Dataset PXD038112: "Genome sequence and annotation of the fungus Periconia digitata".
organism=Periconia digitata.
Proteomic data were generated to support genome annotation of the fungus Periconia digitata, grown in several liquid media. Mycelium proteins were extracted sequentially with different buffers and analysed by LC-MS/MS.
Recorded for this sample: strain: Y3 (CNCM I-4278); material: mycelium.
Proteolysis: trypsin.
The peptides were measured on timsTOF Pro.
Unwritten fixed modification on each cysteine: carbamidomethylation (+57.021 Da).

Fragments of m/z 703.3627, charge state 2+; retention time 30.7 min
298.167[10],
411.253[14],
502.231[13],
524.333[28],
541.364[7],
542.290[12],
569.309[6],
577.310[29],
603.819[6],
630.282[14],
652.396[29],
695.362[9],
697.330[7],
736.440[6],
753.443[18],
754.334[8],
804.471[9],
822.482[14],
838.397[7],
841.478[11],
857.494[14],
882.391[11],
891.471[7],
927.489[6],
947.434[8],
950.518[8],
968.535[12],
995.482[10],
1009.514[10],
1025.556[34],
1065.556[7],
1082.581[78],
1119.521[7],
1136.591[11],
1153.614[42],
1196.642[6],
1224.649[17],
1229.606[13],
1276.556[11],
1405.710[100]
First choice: SPIILQTSQGGAAY, 0.98
Calculated mass: 1404.7249 Da; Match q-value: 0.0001; Source protein: Fructose-bisphosphate aldolase (PDIGIT_LOCUS13135, A0A9W4UQG6); Residues: 56-69; Neutral mass: 1404.711 Da; Cleavage: one end was not made by the enzyme; Stretches of unproven order: S1-I4, S8-Q9
Peaks accounted for: b_4 411.25, b_5 524.33, b_6 652.40, b_7 753.44, y_8 754.33, b_8-18 822.48, y_9 882.39, b_9-18 950.52, b_9 968.54, y_10 995.48, b_10 1025.56, b_11-17 1065.56, b_11 1082.58, b_12-17 1136.59, b_12 1153.61, b_13 1224.65